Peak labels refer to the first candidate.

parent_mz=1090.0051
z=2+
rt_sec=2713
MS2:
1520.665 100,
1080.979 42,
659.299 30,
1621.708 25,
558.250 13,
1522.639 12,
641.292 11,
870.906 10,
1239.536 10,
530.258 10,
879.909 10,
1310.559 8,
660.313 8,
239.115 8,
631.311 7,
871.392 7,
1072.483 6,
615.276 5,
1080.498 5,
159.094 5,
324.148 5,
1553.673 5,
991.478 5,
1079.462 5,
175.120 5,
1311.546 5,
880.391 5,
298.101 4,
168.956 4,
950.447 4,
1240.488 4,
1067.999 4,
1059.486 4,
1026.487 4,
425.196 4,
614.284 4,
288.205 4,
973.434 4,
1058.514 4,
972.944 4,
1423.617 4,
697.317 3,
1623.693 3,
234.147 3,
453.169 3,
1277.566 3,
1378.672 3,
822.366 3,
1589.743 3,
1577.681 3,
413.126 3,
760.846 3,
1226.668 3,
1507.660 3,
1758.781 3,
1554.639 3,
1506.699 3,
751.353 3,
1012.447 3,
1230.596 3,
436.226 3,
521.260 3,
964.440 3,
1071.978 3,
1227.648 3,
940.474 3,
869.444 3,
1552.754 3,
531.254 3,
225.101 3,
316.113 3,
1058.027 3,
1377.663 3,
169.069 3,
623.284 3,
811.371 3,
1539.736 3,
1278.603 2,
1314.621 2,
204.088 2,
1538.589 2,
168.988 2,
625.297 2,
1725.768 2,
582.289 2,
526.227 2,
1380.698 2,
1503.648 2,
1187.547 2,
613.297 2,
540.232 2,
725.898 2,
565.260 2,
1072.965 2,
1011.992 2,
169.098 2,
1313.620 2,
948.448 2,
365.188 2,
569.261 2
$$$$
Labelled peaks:
imm. W	159.094
y1	175.120
int(HT)	239.115
int(WH)	324.148
int(WHT)	425.196
y4	521.260
a4	530.258
b4-H2O	540.232
b4	558.250
b10 2+	615.276
b5-H2O	641.292
b5	659.299
y6	751.353
y13 2+	760.846
y14 2+	811.371
y7	822.366
b7	869.444
y15-H2O 2+	870.906
y15-NH3 2+	871.392
y15 2+	879.909
b8	940.474
y8	950.447
y16-NH3 2+	964.440
y16 2+	972.944
y9	1079.462
prec-H2O 2+	1080.979
y10	1239.536
y11	1310.559
y12	1423.617
y13-NH3	1503.648
y13	1520.665
y14	1621.708
y15	1758.781
Best hit: FSWHTPLAC[Carbamidomethyl]EQATEC[Carbamidomethyl]SVR
Conf.: high
Chemical formula: C93H139N27O30S2; Monoisotopic mass: 2177.9623 Da; Protein's organism: Homo sapiens; Precursor neutral mass: 2177.996 Da; Specificity: one end was not made by the enzyme; Order not fixed by the main ion series: F1-S2, T13-E14, C15-V17

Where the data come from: organism=Homo sapiens. Experimental condition: strain: HK-2; material: cells; treatment: sodium oxalate. The proteins had been digested by trypsin. Acquisition: HCD on Q Exactive.